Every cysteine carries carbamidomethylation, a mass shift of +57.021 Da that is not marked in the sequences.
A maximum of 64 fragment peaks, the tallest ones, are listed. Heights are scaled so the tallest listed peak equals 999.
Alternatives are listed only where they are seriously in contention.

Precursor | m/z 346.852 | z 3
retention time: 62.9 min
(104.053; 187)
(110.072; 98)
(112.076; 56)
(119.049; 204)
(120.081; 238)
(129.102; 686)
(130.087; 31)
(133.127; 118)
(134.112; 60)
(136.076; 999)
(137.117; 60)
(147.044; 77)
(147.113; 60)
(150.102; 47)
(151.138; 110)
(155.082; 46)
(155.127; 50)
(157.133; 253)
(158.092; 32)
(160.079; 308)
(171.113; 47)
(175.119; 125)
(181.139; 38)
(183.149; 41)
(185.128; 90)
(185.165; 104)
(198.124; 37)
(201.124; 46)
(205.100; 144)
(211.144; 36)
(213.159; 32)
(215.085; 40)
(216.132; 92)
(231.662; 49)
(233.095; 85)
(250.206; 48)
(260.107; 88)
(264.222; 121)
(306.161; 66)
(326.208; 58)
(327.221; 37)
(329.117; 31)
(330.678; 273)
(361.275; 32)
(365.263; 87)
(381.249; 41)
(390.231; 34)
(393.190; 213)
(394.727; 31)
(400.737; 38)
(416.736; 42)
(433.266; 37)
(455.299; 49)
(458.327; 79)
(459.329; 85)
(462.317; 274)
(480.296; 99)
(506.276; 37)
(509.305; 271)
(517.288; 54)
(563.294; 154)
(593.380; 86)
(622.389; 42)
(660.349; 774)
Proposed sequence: YSKPGLSMR
How sure: 99%
Modified residues: none
Elemental formula: C45H75N13O13S
Monoisotopic mass: 1037.5328 Da
Matched intensity: 37%
Bond coverage: 7 of 8
Order taken from the database: Y1-S2
Interpreted peaks:
  104.053 imm. M
  136.076 imm. Y
  158.092 y1-17
  175.119 y1
  233.095 b2-18
  306.161 y2
  330.678 y6^2
  393.190 y3
  394.727 y7^2
  506.276 y4
  563.294 y5
  660.349 y6

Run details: This sample is of Homo sapiens origin. Conditions of this sample: strain: HCT116; material: cells; medium: SILAC RPMI 1640 with dialysed fetal bovine serum; method: triple SILAC, Q Exactive DDA Top12 proteome. Peptides were produced with trypsin as the protease. Tandem mass spectra were obtained by HCD.